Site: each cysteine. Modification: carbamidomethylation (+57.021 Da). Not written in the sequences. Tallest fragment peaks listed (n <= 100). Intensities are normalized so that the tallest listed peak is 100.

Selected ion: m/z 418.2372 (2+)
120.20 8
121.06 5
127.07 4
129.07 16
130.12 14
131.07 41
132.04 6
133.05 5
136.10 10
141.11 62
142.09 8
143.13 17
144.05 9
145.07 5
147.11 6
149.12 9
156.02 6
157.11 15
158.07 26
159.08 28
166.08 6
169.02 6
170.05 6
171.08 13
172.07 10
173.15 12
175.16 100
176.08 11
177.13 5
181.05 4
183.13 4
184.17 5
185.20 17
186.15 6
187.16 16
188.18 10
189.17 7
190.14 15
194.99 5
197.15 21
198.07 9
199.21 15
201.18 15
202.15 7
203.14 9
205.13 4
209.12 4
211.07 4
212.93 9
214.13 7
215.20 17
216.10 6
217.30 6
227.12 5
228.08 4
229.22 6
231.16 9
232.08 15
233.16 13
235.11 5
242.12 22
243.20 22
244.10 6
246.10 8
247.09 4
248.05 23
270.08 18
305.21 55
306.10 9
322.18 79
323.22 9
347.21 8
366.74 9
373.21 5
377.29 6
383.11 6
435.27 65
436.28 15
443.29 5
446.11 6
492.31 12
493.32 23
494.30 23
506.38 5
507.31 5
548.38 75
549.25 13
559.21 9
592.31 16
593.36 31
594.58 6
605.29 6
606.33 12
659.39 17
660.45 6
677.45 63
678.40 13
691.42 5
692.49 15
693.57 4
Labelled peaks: 175.16 -> y1; 322.18 -> y2; 548.38 -> y4; 435.27 -> y3; 677.45 -> y5; 141.11 -> b2-H2O; 305.21 -> y2-NH3; 131.07 -> a2; 159.08 -> b2; 158.07 -> y1-NH3; 270.08 -> b3-H2O; 659.39 -> y5-H2O; 436.28 -> y3 iso1; 157.11 -> y1-H2O; 549.25 -> y4 iso1; 678.40 -> y5 iso1; 383.11 -> b4-H2O
Putative peptide: GTELIFR
Match confidence: near certain, 99%
Precursor mass error: -0.1 ppm | Bond coverage: 5 of 6 | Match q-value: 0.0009 | From protein: 2-nitropropane dioxygenase NPD (MSMEI_5048, I7G701) | Protein's organism: Mycolicibacterium smegmatis | Neutral mass: 834.460 Da | Residues whose order the peaks leave open: G1-T2

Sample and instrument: The sample originates from Mycolicibacterium smegmatis. Experimental condition: material: whole cells; medium: Middlebrook 7H9; time: mid-exponential phase (OD600 0.8); genotype: nagA deletion mutant. The protease used was trypsin. Acquisition instrument: Orbitrap Fusion. Fragment tolerance: 0.5 m/z.